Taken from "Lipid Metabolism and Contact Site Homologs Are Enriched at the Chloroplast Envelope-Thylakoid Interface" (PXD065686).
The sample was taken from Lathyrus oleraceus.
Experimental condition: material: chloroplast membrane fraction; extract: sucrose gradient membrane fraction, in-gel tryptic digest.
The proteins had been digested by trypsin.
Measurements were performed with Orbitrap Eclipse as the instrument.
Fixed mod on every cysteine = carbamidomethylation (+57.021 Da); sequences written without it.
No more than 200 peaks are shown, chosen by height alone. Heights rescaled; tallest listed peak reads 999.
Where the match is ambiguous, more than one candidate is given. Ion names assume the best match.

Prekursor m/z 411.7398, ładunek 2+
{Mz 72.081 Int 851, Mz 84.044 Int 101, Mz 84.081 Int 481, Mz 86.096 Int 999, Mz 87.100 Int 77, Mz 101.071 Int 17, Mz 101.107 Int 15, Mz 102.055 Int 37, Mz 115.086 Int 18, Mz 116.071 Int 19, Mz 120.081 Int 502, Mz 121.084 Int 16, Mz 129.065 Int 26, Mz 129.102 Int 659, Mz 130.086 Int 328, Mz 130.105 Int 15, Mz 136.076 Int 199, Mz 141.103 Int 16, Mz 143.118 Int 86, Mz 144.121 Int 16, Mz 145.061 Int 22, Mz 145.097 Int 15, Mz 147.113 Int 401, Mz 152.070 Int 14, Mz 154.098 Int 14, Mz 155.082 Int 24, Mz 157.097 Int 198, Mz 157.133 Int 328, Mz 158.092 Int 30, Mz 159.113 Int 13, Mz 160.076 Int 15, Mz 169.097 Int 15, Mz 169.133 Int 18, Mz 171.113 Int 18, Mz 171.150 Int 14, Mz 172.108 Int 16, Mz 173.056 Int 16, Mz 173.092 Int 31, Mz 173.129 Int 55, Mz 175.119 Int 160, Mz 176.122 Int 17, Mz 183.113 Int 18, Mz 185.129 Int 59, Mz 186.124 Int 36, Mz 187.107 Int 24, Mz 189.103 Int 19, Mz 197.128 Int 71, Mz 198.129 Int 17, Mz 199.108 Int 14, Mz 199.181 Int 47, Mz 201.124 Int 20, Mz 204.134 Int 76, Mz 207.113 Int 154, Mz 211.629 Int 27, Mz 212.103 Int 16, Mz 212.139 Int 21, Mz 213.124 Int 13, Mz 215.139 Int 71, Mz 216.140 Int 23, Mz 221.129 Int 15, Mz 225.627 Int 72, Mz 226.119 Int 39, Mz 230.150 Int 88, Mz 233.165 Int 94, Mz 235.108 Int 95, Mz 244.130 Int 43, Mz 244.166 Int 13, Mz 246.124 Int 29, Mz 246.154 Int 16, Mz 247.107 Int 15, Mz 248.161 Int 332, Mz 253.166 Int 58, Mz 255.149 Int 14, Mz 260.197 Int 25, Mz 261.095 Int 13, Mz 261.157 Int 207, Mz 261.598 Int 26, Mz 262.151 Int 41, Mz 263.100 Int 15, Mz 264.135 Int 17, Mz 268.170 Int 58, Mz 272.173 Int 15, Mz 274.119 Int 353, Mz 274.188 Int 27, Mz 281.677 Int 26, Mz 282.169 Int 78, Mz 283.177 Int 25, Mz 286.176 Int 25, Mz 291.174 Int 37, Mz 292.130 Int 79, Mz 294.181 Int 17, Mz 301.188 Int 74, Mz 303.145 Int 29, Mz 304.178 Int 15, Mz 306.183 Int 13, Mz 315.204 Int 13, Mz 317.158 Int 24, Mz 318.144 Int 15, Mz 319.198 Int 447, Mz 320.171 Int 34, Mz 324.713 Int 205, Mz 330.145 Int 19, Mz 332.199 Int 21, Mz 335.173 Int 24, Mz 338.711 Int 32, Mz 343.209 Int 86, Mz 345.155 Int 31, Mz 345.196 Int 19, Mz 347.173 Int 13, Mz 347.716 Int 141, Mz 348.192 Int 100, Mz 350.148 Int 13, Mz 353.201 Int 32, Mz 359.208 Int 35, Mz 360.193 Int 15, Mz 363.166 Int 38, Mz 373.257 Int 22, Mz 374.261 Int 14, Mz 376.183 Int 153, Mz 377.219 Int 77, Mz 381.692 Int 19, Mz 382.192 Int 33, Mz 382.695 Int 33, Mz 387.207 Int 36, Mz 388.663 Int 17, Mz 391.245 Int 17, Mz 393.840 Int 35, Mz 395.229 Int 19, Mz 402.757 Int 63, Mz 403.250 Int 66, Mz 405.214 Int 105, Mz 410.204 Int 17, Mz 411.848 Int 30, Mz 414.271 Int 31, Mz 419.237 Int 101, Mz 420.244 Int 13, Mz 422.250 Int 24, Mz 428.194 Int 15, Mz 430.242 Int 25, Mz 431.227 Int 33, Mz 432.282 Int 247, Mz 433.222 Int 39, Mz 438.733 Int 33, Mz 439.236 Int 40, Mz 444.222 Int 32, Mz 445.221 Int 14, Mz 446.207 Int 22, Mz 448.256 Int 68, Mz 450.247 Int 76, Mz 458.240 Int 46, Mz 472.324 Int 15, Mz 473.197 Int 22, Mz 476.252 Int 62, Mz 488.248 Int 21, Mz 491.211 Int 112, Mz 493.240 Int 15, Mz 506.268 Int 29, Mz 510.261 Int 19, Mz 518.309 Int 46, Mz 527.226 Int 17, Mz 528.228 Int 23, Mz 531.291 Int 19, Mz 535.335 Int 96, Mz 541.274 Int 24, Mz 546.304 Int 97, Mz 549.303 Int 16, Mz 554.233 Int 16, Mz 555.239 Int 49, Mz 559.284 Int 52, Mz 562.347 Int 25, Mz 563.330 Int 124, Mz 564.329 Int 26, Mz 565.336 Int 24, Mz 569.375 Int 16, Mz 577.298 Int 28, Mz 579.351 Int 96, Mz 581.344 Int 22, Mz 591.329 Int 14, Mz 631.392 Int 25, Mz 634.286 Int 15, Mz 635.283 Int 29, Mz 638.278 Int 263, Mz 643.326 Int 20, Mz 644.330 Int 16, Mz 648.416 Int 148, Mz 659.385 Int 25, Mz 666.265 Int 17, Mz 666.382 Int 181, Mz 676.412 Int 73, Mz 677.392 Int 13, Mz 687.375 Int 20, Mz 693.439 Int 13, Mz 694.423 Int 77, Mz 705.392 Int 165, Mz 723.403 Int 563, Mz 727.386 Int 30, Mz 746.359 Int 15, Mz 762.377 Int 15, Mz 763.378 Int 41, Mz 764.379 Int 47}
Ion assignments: y1+ +K at 147.113, y2+ +T at 248.161, y3+ +A at 319.198, y4+ +I at 432.282, y5+ +F at 579.351, y6+ +S at 666.382, y7+ +G at 723.403, b2+ +VG at 157.097, b3+ +S at 244.130, y1-NH3+ at 130.086, y2-H2O+ at 230.150, y3-H2O+ at 301.188, y4-H2O+ at 414.271, y7-H2O+ at 705.392, y7-H2O++ at 353.201, b3-H2O+ at 226.119, a2+ at 129.102, int GS at 145.061, int AT-CO at 145.097, int AT-H2O at 155.082, int IA-CO at 157.133, int AT at 173.092, int IA at 185.129, int SF-CO at 207.113, int SF at 235.108, int GSF-H2O at 274.119, int IAT at 286.176, int GSF at 292.130, int FIA at 332.199, int SFI at 348.192, int GSFI at 405.214, immonium V at 72.081, immonium K-NH3 at 84.081, immonium L/I at 86.096, immonium K at 101.107, immonium F at 120.081, immonium L/I iso1 at 87.100, immonium F iso1 at 121.084, a2+ iso1 at 130.105
Hits: {"VGSFIATK": "99%"}
Chemical formula: C38H63N9O11
Theoretical neutral mass: 821.4647 Da
Mass error: +0.4 ppm
Explained intensity: 56%
Bonds covered: 7 of 7
Observed mass: 821.465 Da
Stretches of unproven order: none